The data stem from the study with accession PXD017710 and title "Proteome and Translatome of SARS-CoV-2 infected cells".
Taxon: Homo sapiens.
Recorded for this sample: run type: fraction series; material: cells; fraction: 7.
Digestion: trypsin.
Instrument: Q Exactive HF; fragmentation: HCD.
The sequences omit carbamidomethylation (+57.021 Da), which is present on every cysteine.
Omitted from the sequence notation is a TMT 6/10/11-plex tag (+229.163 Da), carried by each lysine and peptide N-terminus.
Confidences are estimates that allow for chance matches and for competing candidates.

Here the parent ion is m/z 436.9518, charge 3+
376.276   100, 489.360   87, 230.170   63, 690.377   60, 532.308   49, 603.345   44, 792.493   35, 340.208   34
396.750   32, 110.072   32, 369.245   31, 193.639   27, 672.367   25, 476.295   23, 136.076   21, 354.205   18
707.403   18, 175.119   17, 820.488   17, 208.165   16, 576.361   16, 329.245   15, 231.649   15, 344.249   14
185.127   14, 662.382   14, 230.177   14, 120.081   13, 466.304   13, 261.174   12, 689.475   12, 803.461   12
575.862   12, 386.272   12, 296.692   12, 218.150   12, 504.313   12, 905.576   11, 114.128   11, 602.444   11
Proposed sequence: RYASLLK
Estimated confidence: 99%
Elemental formula: C55[13C]8H107N13[15N]2O14
Calculated mass: 1307.8331 Da
Precursor error: +0.4 ppm
Backbone bonds with an ion: 5 of 6
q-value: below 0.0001
From protein: Leucine-rich PPR motif-containing protein, mitochondrial (LRPPRC, P42704)
Residues: 1358-1364
Species: Homo sapiens
Peaks accounted for:
immonium Y 136.08
b1++ 193.64
intact tag 230.17
b4++ 354.21
y1 376.28
b1 386.27
y2 489.36
b2-NH3 532.31
y3 602.44
b3-NH3 603.35
y4 689.48
b4-NH3 690.38
b4 707.40
a5 792.49
b5-NH3 803.46
b5 820.49